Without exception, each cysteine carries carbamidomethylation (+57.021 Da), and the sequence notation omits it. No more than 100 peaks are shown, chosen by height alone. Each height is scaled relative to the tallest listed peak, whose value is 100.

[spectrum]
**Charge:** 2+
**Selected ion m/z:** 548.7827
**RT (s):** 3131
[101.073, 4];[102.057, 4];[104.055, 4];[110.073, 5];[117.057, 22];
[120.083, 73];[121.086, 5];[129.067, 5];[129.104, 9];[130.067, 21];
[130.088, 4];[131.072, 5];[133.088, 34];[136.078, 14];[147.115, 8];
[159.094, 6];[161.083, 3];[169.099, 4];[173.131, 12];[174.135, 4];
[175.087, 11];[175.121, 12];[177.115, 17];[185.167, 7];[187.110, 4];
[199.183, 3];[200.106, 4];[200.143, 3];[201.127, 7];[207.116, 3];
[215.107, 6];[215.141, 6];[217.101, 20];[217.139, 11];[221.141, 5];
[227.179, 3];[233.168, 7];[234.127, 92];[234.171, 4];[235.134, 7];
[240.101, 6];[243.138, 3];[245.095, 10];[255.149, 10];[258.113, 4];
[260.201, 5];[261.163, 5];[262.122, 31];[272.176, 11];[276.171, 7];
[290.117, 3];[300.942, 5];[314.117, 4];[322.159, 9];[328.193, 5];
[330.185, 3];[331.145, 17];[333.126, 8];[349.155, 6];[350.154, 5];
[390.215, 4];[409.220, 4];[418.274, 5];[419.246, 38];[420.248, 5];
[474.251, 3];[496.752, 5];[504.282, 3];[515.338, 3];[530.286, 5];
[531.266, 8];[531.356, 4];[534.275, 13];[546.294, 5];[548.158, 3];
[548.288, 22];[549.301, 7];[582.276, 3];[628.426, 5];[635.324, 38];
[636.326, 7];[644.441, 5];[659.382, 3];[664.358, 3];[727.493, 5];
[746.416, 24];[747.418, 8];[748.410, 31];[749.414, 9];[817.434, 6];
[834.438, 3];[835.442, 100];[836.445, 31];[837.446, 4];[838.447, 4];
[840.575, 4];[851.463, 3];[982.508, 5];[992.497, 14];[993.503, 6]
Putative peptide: NFSLTDFPR
Match probability: 99%
Modifications: none
Precursor error: +14.5 ppm
Bonds covered: 8 of 8
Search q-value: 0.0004
Matched peaks: imm F = 120.083, imm F M+1 = 121.086, SL-CO internal = 173.131, y(1) = 175.121, SL internal = 201.127, LT internal = 215.141, a(2) = 234.127, b(2)-NH3 = 245.095, y(2)-NH3 = 255.149, b(2) = 262.122, y(2) = 272.176, b(3)-H2O = 331.145, b(3) = 349.155, y(7)-H2O²⁺ = 409.220, y(3) = 419.246, y(3) M+1 = 420.248, y(4) = 534.275, y(5) = 635.324, y(5) M+1 = 636.326, y(6) = 748.410, y(6) M+1 = 749.414, y(7)-H2O = 817.434, y(7) = 835.442, y(7) M+1 = 836.445, y(7) M+2 = 837.446, y(7) M+3 = 838.447, y(8) = 982.508

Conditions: Recorded for this sample: material: bacterial cells; medium: meat simulation medium; time: exponential growth phase. The digest was prepared with trypsin. The fragmentation method was HCD, and the measurements were made on Q Exactive HF-X.